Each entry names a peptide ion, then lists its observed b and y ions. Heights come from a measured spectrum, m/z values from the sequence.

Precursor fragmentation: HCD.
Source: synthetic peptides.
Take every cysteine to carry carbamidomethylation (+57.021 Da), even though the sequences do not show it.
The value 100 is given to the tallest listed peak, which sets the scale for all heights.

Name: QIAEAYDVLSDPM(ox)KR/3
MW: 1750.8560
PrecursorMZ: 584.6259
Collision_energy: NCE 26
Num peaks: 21
175.119 3 y1
242.150 13 b2
274.155 10 y4++
303.214 1 y2
313.187 2 b3
375.184 5 y6++
431.726 12 y7++
481.260 13 y8++
538.774 15 y9++
547.302 23 y4
620.306 41 y10++
655.824 93 y11++
662.329 7 y5
676.330 1 b6
720.345 45 y12++
749.361 28 y6
755.864 100 y13++
812.406 6 y14++
862.445 15 y7
961.514 3 y8
1076.541 4 y9

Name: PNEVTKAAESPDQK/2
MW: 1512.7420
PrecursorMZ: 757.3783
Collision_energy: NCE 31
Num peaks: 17
212.103 22 b2
275.171 79 y2
341.146 100 b3
440.214 16 b4
487.251 42 y4
541.262 19 b5
574.283 20 y5
620.296 14 b12++
703.326 17 y6
708.852 19 y13++
774.363 43 y7
845.400 60 y8
973.495 43 y9
1027.505 19 b10
1074.543 69 y10
1173.611 17 y11
1239.585 21 b12

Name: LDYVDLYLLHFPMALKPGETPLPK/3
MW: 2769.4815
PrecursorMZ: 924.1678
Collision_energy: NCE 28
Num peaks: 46
147.113 2 y1
229.118 21 b2
244.166 48 y2
357.250 1 y3
392.182 52 b3
419.737 6 y8++
454.302 10 y4
483.785 8 y9++
491.250 13 b4
540.327 2 y10++
555.350 9 y5
575.845 2 y11++
606.277 19 b5
623.329 2 b10++
689.892 16 y13++
696.864 2 b11++
719.361 12 b6
741.414 3 y7
763.426 19 y14++
810.910 1 b13++
831.955 35 y15++
838.467 100 y8
846.429 6 b14++
882.424 10 b7
888.497 26 y16++
902.971 3 b15++
945.039 25 y17++
966.562 9 y9
995.508 8 b8
1015.545 2 b17++
1026.571 37 y18++
1079.646 2 y10
1083.113 12 y19++
1108.577 6 b19++
1108.593 6 b9
1140.627 39 y20++
1190.161 11 y21++
1245.651 7 b10
1264.169 11 b22++
1271.693 8 y22++
1329.206 4 y23++
1378.776 15 y13
1392.720 8 b11
1525.845 3 y14
1691.850 5 b14
1804.934 5 b15

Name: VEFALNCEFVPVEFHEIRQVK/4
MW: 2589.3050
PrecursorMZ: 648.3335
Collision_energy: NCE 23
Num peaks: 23
147.113 3 y1
229.118 12 b2
376.187 1 b3
447.224 4 b4
461.258 18 y11+++
494.281 1 y12+++
528.801 1 y8++
560.308 7 b5
586.318 1 y14+++
639.661 3 y15+++
674.351 4 b6
677.675 3 y16+++
691.383 100 y11++
715.370 2 y17+++
739.049 1 y18+++
740.917 17 y12++
788.072 12 y19+++
814.451 31 y13++
878.973 9 y14++
958.988 3 y15++
963.424 7 b8
1056.595 1 y8
1110.492 6 b9

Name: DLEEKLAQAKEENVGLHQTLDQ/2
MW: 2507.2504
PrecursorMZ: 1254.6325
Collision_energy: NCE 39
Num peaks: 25
147.076 9 y1
229.118 100 b2
262.103 18 y2
358.161 71 b3
375.187 3 y3
476.235 3 y4
487.203 34 b4
604.294 3 y5
615.298 9 b5
728.383 44 b6
741.353 30 y6
799.407 21 b14++
799.420 21 b7
854.437 2 y7
911.458 10 y8
927.478 6 b8
998.515 3 b9
1010.527 5 y9
1124.569 4 y10
1255.653 2 b11
1382.655 3 y12
1498.738 3 b13
1581.787 4 y14
1780.882 2 y16
1893.966 2 y17

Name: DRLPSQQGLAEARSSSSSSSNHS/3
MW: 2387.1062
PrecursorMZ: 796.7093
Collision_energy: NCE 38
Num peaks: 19
243.109 70 y2
272.135 28 b2
357.152 7 y3
385.219 14 b3
441.725 9 b8++
498.267 5 b9++
569.304 9 b5
697.363 9 b6
711.876 10 b13++
842.424 6 b16++
882.443 17 b8
885.940 14 b17++
929.456 13 b18++
966.376 7 y10
972.972 10 b19++
995.527 9 b9
1016.488 34 b20++
1073.510 100 b21++
1195.607 18 b11